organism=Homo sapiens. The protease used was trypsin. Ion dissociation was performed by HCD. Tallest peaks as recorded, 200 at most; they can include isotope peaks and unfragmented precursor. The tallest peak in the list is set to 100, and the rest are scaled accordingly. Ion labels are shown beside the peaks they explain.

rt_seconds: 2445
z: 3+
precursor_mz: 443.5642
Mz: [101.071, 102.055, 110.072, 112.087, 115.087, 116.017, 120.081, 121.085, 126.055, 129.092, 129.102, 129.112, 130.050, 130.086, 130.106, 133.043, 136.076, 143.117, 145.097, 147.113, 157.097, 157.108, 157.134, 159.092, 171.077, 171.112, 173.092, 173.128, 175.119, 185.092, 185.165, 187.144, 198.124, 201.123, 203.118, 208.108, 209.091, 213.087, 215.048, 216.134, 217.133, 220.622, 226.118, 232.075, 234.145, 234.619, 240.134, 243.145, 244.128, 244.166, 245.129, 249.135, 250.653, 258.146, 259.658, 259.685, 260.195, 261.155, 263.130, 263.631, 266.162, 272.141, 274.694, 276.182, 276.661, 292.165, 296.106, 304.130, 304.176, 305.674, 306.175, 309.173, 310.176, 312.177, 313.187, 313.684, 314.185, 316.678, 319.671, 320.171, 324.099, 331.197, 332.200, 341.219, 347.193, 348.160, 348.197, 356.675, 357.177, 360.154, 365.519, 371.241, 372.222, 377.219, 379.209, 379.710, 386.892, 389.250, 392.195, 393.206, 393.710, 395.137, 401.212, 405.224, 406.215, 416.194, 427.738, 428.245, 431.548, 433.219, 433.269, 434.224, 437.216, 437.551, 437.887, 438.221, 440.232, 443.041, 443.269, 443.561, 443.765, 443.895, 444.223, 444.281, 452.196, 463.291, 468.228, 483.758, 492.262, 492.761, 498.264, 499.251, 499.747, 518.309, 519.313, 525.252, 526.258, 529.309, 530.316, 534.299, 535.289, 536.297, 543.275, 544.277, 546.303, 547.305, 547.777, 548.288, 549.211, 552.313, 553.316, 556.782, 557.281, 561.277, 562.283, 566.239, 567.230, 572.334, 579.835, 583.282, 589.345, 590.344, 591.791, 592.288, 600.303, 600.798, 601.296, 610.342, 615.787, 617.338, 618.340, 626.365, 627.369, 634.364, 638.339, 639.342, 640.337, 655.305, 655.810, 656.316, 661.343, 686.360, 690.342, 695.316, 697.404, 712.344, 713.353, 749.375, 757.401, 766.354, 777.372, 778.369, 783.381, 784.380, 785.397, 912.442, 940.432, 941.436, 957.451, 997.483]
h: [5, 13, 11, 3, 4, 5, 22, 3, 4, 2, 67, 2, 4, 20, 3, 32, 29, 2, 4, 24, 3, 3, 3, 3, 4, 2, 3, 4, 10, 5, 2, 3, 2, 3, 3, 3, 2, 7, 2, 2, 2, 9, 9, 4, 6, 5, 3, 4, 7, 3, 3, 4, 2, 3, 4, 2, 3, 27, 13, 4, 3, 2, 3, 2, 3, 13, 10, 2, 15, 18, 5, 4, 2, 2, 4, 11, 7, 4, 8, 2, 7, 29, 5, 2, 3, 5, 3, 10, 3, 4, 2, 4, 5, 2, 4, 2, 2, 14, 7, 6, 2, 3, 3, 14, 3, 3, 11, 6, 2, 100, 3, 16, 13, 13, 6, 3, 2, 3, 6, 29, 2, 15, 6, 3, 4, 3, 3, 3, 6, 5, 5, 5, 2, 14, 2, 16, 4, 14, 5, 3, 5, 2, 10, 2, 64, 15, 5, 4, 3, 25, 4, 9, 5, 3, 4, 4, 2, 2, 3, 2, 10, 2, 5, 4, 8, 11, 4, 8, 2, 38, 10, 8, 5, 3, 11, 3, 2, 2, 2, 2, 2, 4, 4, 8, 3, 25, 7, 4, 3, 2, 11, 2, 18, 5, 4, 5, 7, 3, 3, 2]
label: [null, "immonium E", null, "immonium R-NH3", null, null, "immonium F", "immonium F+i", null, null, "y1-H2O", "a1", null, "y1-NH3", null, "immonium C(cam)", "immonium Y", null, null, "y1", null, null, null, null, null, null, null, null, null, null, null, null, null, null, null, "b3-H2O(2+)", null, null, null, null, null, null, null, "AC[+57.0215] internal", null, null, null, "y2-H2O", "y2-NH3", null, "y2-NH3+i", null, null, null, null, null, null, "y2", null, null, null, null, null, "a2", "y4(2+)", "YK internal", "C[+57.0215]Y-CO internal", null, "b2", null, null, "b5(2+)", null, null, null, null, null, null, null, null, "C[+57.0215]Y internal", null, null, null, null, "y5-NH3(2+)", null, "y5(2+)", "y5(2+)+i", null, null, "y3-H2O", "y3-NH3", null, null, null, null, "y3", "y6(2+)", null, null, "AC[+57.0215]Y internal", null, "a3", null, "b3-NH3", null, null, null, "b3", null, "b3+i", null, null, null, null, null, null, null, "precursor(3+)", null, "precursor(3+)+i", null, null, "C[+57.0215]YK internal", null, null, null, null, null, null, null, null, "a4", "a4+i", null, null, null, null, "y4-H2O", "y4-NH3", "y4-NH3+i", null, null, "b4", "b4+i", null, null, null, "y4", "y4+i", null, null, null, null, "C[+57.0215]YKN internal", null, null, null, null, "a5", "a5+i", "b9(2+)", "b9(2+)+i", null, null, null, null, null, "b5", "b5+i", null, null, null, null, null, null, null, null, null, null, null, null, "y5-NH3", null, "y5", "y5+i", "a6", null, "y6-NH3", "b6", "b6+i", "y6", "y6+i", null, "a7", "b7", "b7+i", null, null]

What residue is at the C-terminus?
Lysine (K)

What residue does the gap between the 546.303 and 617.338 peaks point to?
Spacing 71.035 -> alanine (A), residue mass 71.037.

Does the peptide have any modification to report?
Yes. Modification(s): carbamidomethylation on C6.

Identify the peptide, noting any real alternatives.
RFEIAC[+57.0215]YKNK - confident

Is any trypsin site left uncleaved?
The number of missed sites is 2: after R1 and K8.

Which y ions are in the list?
y1, y2, y3, y4, y5 and y6.

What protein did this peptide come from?
Ribosome maturation protein SBDS (SBDS, Q9Y3A5), residues 26 to 35.